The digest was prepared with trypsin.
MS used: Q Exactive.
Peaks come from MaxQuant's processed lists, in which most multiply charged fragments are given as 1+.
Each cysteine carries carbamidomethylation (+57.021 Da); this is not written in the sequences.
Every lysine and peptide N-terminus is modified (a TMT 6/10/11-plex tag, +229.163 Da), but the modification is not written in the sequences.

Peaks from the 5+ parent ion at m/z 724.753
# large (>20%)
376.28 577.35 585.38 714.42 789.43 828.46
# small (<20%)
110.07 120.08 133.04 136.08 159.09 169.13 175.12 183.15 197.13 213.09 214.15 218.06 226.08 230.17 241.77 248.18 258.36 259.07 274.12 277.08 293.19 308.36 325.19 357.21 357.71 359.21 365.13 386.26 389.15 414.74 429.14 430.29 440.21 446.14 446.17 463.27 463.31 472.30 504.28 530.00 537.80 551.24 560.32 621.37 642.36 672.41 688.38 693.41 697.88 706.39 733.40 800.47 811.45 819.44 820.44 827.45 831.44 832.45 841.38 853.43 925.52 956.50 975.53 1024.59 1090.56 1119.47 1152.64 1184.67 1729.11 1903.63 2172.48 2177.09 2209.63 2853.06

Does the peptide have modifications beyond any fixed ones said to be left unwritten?
Yes, record oxidation on M13 and oxidation on M23.

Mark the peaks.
{"immonium F": 120.08, "immonium C(cam)": 133.04, "immonium Y": 136.08, "int. PV-CO": 169.13, "int. PV": 197.13, "int. GC": 218.06, "cleaved tag": 230.17, "int. M(ox)E-H2O": 259.07, "int. CL": 274.12, "int. M(ox)E": 277.08, "int. PVQ": 325.19, "b1": 359.21, "int. FGC": 365.13, "y1": 376.28, "int. CLD": 389.15, "int. ENPV": 440.21, "int. GCLD": 446.17, "y2": 463.31, "b2": 472.30, "y3-NH3": 560.32, "y3": 577.35, "b3": 585.38, "y4-H2O": 688.38, "y4": 706.39, "b4": 714.42, "y5-CH4SO": 789.43, "a5": 800.47, "b5": 828.46, "y5": 853.43, "b6": 925.52, "y7-CH4SO": 975.53, "b7": 1024.59, "y8-CH4SO": 1090.56, "b8": 1152.64}

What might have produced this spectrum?
ELLENPVQPINDM(ox)SYFGCLDSVM(ox)ENSK, 99%

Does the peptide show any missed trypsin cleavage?
No missed sites.

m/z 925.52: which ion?
The m/z 925.52 peak is b6, meaning the first 6 residues (ELLENP), charge 1+.

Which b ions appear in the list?
b1, b2, b3, b4, b5, b6, b7 and b8.

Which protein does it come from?
Talin-1 (TLN1, Q9Y490), residues 1375 to 1401.